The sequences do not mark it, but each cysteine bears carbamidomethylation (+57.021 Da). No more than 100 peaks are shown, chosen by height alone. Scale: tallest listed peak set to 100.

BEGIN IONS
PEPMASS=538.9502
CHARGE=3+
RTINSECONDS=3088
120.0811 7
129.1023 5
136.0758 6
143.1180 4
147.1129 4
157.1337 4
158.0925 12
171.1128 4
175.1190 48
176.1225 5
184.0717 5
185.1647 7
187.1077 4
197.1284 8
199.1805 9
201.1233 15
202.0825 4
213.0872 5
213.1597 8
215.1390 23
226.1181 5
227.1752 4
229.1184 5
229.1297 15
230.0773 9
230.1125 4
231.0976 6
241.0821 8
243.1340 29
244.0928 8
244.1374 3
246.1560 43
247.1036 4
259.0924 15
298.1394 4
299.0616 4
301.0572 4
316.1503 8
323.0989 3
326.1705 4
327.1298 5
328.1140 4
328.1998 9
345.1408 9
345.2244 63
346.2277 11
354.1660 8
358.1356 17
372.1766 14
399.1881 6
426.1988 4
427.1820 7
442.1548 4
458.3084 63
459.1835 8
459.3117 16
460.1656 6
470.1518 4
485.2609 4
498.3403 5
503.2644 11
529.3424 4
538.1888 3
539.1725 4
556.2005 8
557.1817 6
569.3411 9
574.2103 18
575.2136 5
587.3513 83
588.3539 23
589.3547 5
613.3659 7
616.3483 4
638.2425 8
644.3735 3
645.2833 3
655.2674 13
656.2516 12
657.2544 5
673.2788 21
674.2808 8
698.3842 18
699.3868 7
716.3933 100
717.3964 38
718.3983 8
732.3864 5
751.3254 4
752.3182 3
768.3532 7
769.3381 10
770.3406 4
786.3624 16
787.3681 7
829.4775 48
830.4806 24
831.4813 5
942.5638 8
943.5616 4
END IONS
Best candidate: NDQTDVLLEEIVAR, probability 0.99
PTMs: none; Formula: C68H115N19O26; Matched intensity: 86%; Source protein: Phosphate acetyltransferase (pta, B6EI60); Observed mass: 1613.829 Da; Stretches of unproven order: N1-D2
Peak labels: int VA-CO at 143.1180 | y1-NH3 at 158.0925 | int VA at 171.1128 | y1 at 175.1190 | y1 isotope at 176.1225 | int VL-CO at 185.1647 | int LL-CO at 199.1805 | a2 at 202.0825 | int VL at 213.1597 | int LE-CO at 215.1390 | int LL at 227.1752 | y2-NH3 at 229.1297 | b2 at 230.0773 | int QT at 230.1125 | int EE-CO at 231.0976 | int EE-H2O at 241.0821 | int LE at 243.1340 | int DQ at 244.0928 | int LE isotope at 244.1374 | y2 at 246.1560 | int EE at 259.0924 | int TDV-H2O at 298.1394 | int TDV at 316.1503 | int DQT-H2O at 327.1298 | y3-NH3 at 328.1998 | int DQT at 345.1408 | y3 at 345.2244 | y3 isotope at 346.2277 | int LEE-H2O at 354.1660 | b3 at 358.1356 | int LEE at 372.1766 | b4-NH3 at 442.1548 | y4 at 458.3084 | b4 at 459.1835 | y4 isotope at 459.3117 | int DQTD at 460.1656 | int LLEE at 485.2609 | b5-H2O at 556.2005 | b5-NH3 at 557.1817 | y5-H2O at 569.3411 | b5 at 574.2103 | b5 isotope at 575.2136 | y5 at 587.3513 | y5 isotope at 588.3539 | y5 2nd isotope at 589.3547 | a6 at 645.2833 | b6-H2O at 655.2674 | b6-NH3 at 656.2516 | b6-NH3 isotope at 657.2544 | b6 at 673.2788 | b6 isotope at 674.2808 | y6-H2O at 698.3842 | y6-H2O isotope at 699.3868 | y6 at 716.3933 | y6 isotope at 717.3964 | y6 2nd isotope at 718.3983 | b7-H2O at 768.3532 | b7-NH3 at 769.3381 | b7-NH3 isotope at 770.3406 | b7 at 786.3624 | b7 isotope at 787.3681 | y7 at 829.4775 | y7 isotope at 830.4806 | y7 2nd isotope at 831.4813 | y8 at 942.5638 | y8 isotope at 943.5616

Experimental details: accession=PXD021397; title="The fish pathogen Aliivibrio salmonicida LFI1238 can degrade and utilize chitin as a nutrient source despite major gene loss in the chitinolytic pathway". This one is from Aliivibrio salmonicida LFI1238. The sample: strain: LFI1238; medium: minimal medium with 1% beta-chitin as sole carbon source; time: mid-exponential phase. Digestion protease: trypsin. The instrument was Q Exactive, and the fragmentation method was HCD.